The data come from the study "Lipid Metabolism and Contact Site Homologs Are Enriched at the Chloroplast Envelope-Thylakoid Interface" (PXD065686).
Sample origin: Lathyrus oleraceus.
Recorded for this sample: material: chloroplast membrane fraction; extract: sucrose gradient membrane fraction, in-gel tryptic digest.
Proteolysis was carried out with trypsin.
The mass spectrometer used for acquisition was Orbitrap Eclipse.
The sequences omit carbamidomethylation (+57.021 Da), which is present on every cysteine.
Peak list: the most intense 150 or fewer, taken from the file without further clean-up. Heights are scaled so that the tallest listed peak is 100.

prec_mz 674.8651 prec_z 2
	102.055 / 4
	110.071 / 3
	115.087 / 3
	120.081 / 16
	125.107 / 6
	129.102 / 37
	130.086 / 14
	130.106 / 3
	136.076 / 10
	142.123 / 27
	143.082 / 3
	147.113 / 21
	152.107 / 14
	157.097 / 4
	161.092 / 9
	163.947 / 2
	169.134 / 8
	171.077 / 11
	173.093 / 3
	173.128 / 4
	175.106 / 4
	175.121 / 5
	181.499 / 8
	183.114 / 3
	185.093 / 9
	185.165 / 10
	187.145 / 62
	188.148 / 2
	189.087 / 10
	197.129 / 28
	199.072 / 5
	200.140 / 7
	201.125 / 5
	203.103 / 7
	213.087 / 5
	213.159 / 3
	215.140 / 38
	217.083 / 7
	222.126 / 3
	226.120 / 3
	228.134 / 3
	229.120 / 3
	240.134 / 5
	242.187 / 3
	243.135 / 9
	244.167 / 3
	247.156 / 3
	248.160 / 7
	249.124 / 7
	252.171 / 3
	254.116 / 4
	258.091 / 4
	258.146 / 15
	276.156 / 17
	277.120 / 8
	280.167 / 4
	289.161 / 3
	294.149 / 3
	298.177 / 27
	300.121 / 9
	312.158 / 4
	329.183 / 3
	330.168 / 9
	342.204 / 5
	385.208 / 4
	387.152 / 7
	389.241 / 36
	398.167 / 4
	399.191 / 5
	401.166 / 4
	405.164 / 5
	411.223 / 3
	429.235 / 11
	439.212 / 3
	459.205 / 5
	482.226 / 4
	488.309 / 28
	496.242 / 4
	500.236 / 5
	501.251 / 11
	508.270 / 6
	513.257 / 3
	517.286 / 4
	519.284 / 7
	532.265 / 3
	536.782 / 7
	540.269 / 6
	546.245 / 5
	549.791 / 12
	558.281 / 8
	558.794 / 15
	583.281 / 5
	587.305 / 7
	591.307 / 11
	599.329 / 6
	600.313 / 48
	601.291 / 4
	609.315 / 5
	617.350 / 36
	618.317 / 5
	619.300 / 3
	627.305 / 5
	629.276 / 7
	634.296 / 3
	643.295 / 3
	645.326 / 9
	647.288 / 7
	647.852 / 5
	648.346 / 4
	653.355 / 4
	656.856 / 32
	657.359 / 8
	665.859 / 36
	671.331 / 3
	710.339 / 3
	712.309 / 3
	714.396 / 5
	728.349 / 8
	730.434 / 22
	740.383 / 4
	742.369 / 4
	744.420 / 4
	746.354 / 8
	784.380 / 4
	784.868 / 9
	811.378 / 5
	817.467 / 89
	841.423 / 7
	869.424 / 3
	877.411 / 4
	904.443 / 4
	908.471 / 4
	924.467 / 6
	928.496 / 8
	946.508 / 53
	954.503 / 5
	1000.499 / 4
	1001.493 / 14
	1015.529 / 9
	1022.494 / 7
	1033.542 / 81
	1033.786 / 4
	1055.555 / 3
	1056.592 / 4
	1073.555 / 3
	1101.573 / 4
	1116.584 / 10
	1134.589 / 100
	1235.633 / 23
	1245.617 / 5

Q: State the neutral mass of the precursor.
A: Using (m/z − 1.00728) × 2, the mass is 1347.716 Da.

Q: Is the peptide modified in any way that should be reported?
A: Negative.

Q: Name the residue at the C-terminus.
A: K, lysine.

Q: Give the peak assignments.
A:
1134.589,y_10
817.467,y_7
1033.542,y_9
187.145,a_2
946.508,y_8
215.140,b_2
129.102,y_1-H2O
389.241,y_3
617.350,y_5
665.859,precursor-H2O²⁺
488.309,y_4
197.129,b_2-H2O
298.177,b_3-H2O
1235.633,y_11
730.434,y_6
147.113,y_1
276.156,y_2
258.146,y_2-H2O
558.794,y_10-H2O²⁺
130.086,y_1-NH3
171.077,internal TS-H2O
429.235,internal SIEV
189.087,internal TS
185.165,internal VL-CO
1116.584,y_10-H2O
330.168,internal ESI
185.093,internal TT-H2O
161.092,internal TS-CO
1015.529,y_9-H2O
243.135,internal IE
928.496,y_8-H2O
203.103,internal TT
217.083,internal SE
508.270,y_9-H2O²⁺
342.204,internal IEV
201.125,internal SI
459.205,internal ESIE
609.315,y_11-H2O²⁺
199.072,internal SE-H2O
405.164,internal TSES
618.317,y_11²⁺
385.208,b_4-H2O
175.106,internal TT-CO
173.128,internal SI-CO
312.158,internal ESI-H2O
601.291,b_6-H2O
102.055,imm E
532.265,b_5
619.300,b_6
213.159,internal VL
1055.555,b_10-H2O
130.106,y_1-H2O M+1
229.120,internal EV
183.114,internal SI-H2O
188.148,a_2 M+1

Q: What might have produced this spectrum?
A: LTTSESIEVLEK
Posterior probability: 99%

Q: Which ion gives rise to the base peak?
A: That's y_10 at m/z 1134.589, in other words the last 10 residues (TSESIEVLEK), charge 1+.

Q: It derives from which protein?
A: LETM1-like protein (KIW84_062264, A0A9D4W7Y5, Pisum sativum), residues 382 to 393 (shared; other genes: 1).

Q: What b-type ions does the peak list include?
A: b2, b5 and b6.

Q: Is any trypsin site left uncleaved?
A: Missed sites: 0.